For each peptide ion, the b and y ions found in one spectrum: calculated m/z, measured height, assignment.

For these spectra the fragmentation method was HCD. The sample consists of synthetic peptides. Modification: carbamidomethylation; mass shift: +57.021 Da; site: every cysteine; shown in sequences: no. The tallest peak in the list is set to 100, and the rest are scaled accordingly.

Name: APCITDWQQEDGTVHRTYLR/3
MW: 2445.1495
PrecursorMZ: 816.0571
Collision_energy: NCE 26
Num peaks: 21
169.097 10 b2
175.119 3 y1
329.128 26 b3
442.212 18 b4
543.260 5 b5
551.809 25 y9++
552.314 13 y4
609.323 7 y10++
658.286 9 b6
673.844 2 y11++
737.873 11 y12++
801.903 19 y13++
894.942 38 y14++
952.456 30 y15++
1002.980 100 y16++
1059.522 39 y17++
1100.483 1 b9
1102.612 3 y9
1139.537 49 y18++
1188.063 1 y19++
1344.552 2 b11

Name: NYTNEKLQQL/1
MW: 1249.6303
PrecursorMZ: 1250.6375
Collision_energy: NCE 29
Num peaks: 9
278.114 14 b2
493.204 12 b4
622.247 43 b5
629.398 26 y5
750.342 13 b6
758.441 9 y6
863.426 100 b7
991.484 55 b8
1119.543 22 b9

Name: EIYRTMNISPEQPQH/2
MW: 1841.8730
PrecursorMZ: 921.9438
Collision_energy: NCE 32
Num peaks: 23
156.077 85 y1
243.134 3 b2
284.135 5 y2
381.188 100 y3
509.247 3 y4
554.776 2 b9++
562.298 4 b4
638.289 1 y5
663.346 1 b5
731.853 1 b12++
735.342 26 y6
794.387 5 b6
800.880 2 y13++
822.374 18 y7
857.422 3 y14++
908.429 11 b7
935.458 3 y8
1021.514 24 b8
1049.501 1 y9
1108.546 50 b9
1334.641 41 b11
1462.699 57 b12
1687.811 11 b14